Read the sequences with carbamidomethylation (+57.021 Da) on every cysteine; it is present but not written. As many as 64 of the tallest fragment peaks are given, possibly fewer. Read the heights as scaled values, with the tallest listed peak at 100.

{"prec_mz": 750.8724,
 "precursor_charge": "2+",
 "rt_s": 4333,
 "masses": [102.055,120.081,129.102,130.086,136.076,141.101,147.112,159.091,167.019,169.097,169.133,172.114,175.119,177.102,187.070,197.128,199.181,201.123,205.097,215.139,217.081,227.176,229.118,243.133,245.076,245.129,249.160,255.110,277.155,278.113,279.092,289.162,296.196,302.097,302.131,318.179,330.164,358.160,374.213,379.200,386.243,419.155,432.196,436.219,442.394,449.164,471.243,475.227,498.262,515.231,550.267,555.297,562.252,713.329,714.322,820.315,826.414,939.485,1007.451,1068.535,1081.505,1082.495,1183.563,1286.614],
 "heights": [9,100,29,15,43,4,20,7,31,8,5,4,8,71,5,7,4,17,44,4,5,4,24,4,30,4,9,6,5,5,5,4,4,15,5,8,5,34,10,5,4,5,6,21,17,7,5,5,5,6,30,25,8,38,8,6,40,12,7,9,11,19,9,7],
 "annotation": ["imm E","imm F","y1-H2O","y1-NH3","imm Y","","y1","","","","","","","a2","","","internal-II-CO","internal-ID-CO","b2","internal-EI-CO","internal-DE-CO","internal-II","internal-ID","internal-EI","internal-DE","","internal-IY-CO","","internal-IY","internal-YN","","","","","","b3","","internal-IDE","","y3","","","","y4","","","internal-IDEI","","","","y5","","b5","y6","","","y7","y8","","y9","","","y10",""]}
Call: GFIDEIIYNGTMK 0.99
Modified residues: none
Formula: C68H105N15O21S
Theoretical neutral mass: 1499.7330 Da
Error: -1.8 ppm
Explained intensity: 71%
Backbone bonds with an ion: 10 of 12
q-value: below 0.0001
Source protein: Tryptophan--tRNA ligase (trpS, A0AA87NTC5)

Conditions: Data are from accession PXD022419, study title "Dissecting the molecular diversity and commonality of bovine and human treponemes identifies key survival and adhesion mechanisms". Digestion: trypsin. Spectra were acquired on Q Exactive.